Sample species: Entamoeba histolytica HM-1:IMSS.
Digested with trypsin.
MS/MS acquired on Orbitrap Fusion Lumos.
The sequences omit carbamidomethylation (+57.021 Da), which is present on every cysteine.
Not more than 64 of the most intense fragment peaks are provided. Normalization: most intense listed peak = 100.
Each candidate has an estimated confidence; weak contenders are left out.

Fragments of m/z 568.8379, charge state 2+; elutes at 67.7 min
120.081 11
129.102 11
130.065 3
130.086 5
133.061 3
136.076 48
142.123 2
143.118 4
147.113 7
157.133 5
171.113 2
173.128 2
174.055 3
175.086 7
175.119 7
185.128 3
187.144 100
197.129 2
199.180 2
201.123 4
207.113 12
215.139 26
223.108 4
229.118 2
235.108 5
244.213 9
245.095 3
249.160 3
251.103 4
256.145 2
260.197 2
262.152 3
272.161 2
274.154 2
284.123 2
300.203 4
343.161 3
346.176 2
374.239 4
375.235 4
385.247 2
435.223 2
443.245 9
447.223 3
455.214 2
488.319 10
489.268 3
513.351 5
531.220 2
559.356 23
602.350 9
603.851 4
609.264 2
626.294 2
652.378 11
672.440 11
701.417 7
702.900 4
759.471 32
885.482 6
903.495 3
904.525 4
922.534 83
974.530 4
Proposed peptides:
1. TIYSIALISR | 99%
Calculated mass: 1135.6601 Da | Mass error: +1.0 ppm | Share of listed intensity explained: 67% | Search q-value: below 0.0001 | Precursor neutral mass: 1135.661 Da | Order taken from the database: T1-I2
Fragment annotation:
136.076,Y immonium
157.133,internal-IA-CO
173.128,internal-SI-CO
175.119,y1
185.128,internal-IA
187.144,a2
197.129,b2-H2O
201.123,internal-SI
215.139,b2
223.108,internal-YS-CO
251.103,internal-YS
262.152,y2
272.161,internal-SIA
375.235,y3
385.247,internal-SIAL
435.223,internal-YSIA
447.223,b4-H2O
488.319,y4
559.356,y5
672.440,y6
759.471,y7
904.525,y8-H2O
922.534,y8